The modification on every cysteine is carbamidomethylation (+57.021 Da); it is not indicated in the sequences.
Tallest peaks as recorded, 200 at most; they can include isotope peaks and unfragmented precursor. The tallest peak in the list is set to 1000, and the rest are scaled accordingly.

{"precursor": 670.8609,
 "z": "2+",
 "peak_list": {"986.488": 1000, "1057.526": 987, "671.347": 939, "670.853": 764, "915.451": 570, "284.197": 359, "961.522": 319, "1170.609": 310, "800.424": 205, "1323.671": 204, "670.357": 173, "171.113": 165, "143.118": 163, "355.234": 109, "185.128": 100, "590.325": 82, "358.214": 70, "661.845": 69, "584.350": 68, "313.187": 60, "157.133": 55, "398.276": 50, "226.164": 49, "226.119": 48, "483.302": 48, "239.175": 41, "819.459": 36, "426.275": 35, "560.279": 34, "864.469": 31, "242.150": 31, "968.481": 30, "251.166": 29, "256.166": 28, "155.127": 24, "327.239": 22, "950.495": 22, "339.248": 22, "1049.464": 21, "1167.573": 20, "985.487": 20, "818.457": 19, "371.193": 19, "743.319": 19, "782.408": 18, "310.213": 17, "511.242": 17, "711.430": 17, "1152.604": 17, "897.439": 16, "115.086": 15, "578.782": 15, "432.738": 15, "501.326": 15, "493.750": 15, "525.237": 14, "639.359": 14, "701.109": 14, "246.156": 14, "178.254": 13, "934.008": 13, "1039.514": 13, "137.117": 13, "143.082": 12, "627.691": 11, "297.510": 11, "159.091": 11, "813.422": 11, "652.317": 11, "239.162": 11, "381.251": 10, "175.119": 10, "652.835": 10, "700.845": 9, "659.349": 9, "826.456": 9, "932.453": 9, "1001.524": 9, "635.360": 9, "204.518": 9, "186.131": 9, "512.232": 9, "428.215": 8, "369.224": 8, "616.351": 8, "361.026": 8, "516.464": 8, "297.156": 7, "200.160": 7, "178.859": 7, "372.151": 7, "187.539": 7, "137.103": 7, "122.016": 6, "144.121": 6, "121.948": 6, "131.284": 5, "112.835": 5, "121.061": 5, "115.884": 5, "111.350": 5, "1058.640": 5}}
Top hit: GILAADESTGSIAK[+8.0142]
Conf.: high
Elemental formula: C50[13C]6H97N13[15N]2O22; Error: -0.2 ppm; Measured neutral mass: 1339.707 Da; Order not shown by the fragments: G1-I2, E7-S8, G10-S11
Annotated peaks: 155.13 = y1 | 226.16 = y2 | 339.25 = y3 | 483.30 = y5 | 584.35 = y6 | 800.42 = y8 | 986.49 = y10 | 493.75 = y10(2+) | 1057.53 = y11 | 1170.61 = y12 | 171.11 = b2 | 284.20 = b3 | 355.23 = b4 | 426.28 = b5 | 137.12 = y1-H2O | 782.41 = y8-H2O | 968.48 = y10-H2O | 1039.51 = y11-H2O | 1152.60 = y12-H2O | 897.44 = b10-H2O | 143.12 = a2 | 327.24 = a4 | 398.28 = a5 | 115.09 = internal AA-CO | 143.08 = internal AA | 157.13 = internal LA-CO | 185.13 = internal LA | 256.17 = internal LAA | 371.19 = internal LAAD | 144.12 = a2 M+1 | 186.13 = internal LA M+1

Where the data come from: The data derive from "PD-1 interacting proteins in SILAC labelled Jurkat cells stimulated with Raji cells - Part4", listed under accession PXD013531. The sample derives from Homo sapiens. Jurkat-PD-1-OST cells mixed with SILAC heavy (Lys8/Arg10) Raji cells plus SEE, lysed in n-dodecyl-β-maltoside, Strep-Tactin affinity purification, trypsin digestion; Orbitrap Fusion Lumos HCD data-dependent acquisition. Conditions of this sample: strain: Jurkat T cells with heavy-labelled Raji B cells; material: PD-1-OST affinity-purified complexes from cell lysate; extract: Strep-Tactin affinity purification. Protease used: trypsin. Instrument | Orbitrap Fusion Lumos. Processing: isotope clusters collapsed and converted to charge 1; other peaks left as measured.